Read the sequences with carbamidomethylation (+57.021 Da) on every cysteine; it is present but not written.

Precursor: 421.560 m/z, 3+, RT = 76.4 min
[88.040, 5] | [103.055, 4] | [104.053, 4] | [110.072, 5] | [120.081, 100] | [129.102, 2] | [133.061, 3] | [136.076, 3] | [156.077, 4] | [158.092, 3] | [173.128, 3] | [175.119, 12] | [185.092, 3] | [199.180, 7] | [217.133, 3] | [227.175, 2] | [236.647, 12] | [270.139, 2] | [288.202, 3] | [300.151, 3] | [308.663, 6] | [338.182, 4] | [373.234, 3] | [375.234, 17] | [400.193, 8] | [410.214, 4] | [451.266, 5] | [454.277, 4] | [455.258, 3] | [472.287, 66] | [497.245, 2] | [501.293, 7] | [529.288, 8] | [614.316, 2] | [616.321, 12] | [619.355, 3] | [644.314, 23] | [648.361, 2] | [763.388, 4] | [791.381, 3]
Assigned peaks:
175.119	y1 +R
288.202	y2 +L
375.234	y3 +S
472.287	y4 +P
236.647	y4++
619.355	y5 +F
400.193	b3 +DQR
497.245	b4 +P
644.314	b5 +F
791.381	b6 +F
158.092	y1-NH3
454.277	y4-H2O
455.258	y4-NH3
88.040	a1
616.321	a5
763.388	a6
185.092	PS internal
529.288	QRPF internal
120.081	imm(F)
Interpretation: DQRPFFPSLR [99%]
Mods: none; Molecular formula: C58H87N17O15; Theoretical neutral mass: 1261.6568 Da; Explained intensity: 79%; Bonds covered: 7 of 9

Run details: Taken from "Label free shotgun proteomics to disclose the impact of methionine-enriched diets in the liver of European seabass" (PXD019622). Organism(s): Dicentrarchus labrax. Conditions of this sample: material: liver; time: 85 days of feeding. Protease for the digest: trypsin. The mass spectrometer used for acquisition was Q Exactive.